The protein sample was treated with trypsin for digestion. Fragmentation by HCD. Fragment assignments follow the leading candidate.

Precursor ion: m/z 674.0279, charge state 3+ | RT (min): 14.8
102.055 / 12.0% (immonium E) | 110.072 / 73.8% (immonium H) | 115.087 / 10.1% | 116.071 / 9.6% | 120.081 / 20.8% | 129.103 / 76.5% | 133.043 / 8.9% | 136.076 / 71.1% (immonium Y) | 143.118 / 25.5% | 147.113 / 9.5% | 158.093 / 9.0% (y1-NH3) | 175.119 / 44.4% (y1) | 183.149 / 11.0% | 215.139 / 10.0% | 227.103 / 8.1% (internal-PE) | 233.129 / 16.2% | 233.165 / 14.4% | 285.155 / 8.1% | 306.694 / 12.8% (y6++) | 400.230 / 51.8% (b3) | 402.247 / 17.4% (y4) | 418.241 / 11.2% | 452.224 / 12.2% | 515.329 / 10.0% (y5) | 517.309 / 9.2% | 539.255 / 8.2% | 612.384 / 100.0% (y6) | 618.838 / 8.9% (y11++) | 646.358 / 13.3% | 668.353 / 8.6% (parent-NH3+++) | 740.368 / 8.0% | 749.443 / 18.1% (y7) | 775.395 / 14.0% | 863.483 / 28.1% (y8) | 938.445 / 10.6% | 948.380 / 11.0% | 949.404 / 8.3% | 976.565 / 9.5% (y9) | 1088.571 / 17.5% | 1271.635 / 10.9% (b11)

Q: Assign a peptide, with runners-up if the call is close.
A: RKDPEGTPYINHPIGVAR
Certainty: 0.99

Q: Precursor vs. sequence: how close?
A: Calc. m/z 674.0289, error -1.6 ppm.

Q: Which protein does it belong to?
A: Guanosine-3',5'-bis(diphosphate) 3'-pyrophosphohydrolase MESH1 (HDDC3, Q8N4P3), residues 24 to 41.